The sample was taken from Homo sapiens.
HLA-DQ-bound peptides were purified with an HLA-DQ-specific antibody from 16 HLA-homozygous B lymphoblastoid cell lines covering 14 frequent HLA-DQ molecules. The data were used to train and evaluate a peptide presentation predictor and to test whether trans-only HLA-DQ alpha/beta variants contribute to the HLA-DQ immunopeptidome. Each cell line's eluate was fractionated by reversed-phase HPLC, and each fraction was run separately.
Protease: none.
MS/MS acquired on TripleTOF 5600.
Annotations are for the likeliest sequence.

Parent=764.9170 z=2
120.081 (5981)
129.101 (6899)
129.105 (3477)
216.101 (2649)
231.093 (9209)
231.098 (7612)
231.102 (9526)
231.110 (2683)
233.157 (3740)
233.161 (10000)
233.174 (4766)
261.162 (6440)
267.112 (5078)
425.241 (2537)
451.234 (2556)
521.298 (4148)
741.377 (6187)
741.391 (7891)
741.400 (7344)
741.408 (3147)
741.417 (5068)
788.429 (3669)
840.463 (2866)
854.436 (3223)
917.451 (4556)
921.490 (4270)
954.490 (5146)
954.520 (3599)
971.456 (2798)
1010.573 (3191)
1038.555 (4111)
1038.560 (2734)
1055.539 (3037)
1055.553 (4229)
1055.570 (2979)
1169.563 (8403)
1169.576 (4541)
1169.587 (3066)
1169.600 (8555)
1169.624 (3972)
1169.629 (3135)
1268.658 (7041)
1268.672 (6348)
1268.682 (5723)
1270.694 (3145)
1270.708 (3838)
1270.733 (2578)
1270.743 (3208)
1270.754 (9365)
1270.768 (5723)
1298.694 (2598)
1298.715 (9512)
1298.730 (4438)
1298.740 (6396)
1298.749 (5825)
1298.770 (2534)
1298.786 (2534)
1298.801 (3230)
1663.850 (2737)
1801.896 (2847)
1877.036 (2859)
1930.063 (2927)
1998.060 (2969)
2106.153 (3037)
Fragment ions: y2 = 231.098, y7 = 741.391, y8 = 840.463, y9 = 954.490, y10 = 1055.553, y11 = 1169.587, y12 = 1268.658, b2 = 261.162, b7 = 788.429, b9++ = 521.298, b12 = 1298.715, a2 = 233.161, a12 = 1270.733, imm. F = 120.081
Rank 1: FIVNTNVPRASVPD (confident, 99%)
Chemical formula: C68H109N19O21 | Theoretical neutral mass: 1527.8045 Da | Explained intensity: 27% | Cleavages seen: 8 of 13 | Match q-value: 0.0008 | Protein: Macrophage migration inhibitory factor (MIF, P14174) | Precursor neutral mass: 1527.819 Da | Residues the ladder does not order: F1-I2, P8-R9, A10-V12, P13-D14